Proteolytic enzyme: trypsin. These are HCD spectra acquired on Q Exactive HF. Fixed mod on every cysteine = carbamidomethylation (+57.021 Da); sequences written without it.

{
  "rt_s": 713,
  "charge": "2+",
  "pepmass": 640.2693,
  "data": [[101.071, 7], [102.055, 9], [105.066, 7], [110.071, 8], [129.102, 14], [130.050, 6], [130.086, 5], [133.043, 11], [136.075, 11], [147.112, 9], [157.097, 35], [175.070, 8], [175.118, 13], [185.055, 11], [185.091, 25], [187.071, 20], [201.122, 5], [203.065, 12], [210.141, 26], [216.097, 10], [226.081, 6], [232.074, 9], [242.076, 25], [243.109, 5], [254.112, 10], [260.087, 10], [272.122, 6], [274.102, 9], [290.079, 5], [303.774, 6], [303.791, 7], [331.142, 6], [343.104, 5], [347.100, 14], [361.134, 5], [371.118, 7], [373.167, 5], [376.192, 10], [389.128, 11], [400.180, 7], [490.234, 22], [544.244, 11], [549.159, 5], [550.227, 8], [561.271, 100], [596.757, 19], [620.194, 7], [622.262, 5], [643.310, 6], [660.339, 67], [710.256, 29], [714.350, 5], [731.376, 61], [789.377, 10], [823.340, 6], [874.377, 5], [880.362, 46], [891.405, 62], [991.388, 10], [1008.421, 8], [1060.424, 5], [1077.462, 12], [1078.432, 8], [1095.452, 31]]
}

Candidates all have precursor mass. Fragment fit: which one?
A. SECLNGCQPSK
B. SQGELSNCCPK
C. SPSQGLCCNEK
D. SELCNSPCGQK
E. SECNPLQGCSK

Candidate C. For the b and y ions, the match counts are 2 for A, 3 for B, 11 for C, 2 for D and 3 for E.

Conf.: very strong, 99%
Annotation: 147.112 y1+; 550.227 y4+; 710.256 y5+; 823.340 y6+; 880.362 y7+; 1008.421 y8+; 1095.452 y9+; 596.757 y10++; 185.091 b2+; 272.122 b3+; 400.180 b4+; 129.102 y1-H2O+; 130.086 y1-NH3+; 373.167 y3-NH3+; 991.388 y8-NH3+; 1078.432 y9-NH3+; 254.112 b3-H2O+; 157.097 a2+; 331.142 internal-GLC; 101.071 Imm-Q; 102.055 Imm-E; 133.043 Imm-C(cam)